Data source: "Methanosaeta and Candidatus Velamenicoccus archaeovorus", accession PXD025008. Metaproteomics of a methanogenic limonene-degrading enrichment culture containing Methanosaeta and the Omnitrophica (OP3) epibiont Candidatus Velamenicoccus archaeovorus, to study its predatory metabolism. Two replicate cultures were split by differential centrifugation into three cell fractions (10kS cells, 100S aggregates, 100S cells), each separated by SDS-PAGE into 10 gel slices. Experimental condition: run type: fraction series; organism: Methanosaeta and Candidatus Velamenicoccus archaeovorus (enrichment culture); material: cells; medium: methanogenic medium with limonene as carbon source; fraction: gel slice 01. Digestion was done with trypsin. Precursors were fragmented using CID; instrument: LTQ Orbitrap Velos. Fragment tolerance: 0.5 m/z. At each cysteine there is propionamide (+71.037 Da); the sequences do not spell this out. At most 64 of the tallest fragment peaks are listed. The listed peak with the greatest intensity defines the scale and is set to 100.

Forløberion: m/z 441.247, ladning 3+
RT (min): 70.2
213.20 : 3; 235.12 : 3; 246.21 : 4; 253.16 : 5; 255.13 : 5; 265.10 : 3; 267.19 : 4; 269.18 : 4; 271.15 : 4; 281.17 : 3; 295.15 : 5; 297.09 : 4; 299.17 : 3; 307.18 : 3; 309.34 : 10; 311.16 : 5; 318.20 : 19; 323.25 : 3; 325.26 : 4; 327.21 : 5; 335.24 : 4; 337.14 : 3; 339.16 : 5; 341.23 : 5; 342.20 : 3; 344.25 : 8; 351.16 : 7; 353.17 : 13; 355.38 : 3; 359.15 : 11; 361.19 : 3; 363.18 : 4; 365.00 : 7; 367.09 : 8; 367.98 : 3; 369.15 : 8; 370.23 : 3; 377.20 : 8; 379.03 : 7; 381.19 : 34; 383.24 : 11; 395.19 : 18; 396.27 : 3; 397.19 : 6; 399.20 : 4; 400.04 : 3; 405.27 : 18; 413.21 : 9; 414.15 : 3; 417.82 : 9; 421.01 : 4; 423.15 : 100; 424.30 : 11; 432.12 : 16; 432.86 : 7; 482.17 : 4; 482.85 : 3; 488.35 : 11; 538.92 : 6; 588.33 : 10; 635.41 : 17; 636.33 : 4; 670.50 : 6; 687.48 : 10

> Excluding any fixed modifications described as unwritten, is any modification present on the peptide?
No, nothing to report.

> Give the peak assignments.
y2 +AR: 246.21
y4 +EI: 488.35
y5 +F: 635.41
y5^2: 318.20
b3 +INA: 299.17
b6 +AAF: 588.33
b7 +V: 687.48
b8^2 +F: 417.82
b3-H2O: 281.17
b4-NH3: 353.17
y5 13C: 636.33

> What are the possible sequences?
INAAAFVFEIAR
Confidence: 99%

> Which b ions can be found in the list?
b3, b6, b7 and b8.

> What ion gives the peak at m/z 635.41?
m/z 635.41 is y5: the last 5 residues (FEIAR), charge 1+.

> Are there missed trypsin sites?
Missed sites: 0.

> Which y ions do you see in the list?
y2, y4 and y5.